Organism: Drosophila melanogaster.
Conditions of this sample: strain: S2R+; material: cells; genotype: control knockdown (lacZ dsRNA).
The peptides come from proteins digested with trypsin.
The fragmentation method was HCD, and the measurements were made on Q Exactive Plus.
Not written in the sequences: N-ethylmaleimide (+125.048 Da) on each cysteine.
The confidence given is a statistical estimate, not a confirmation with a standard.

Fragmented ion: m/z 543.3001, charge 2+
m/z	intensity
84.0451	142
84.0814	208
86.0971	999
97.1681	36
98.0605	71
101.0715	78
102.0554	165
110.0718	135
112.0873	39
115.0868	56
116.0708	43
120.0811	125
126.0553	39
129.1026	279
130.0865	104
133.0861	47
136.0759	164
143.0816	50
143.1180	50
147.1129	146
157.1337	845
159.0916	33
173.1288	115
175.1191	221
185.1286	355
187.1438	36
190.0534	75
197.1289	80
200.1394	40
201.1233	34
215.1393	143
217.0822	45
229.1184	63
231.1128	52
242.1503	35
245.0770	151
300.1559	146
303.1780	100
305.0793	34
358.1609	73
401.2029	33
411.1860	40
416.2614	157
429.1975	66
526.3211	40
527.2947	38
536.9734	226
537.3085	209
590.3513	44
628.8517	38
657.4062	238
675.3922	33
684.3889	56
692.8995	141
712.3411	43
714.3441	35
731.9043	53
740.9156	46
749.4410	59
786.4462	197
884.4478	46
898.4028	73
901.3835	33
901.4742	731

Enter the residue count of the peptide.
Residue count: 9.

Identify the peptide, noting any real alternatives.
ALDELQLQR
How sure: 99%
Other possibilities: nothing close

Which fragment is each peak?
175.1191 -> y1 | 303.1780 -> y2 | 416.2614 -> y3 | 657.4062 -> y5 | 786.4462 -> y6 | 901.4742 -> y7 | 185.1286 -> b2 | 300.1559 -> b3 | 429.1975 -> b4 | 527.2947 -> y4-NH3 | 884.4478 -> y7-NH3 | 411.1860 -> b4-H2O | 157.1337 -> a2 | 401.2029 -> a4 | 201.1233 -> int. LD-CO | 217.0822 -> int. DE-CO | 229.1184 -> int. LD | 242.1503 -> int. LQ | 245.0770 -> int. DE | 358.1609 -> int. LDE | 84.0451 -> E-H2O immonium | 86.0971 -> L/I immonium | 101.0715 -> Q immonium | 102.0554 -> E immonium | 112.0873 -> R-NH3 immonium

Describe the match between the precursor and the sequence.
Theoretical m/z = 543.3011, thus error = -1.9 ppm.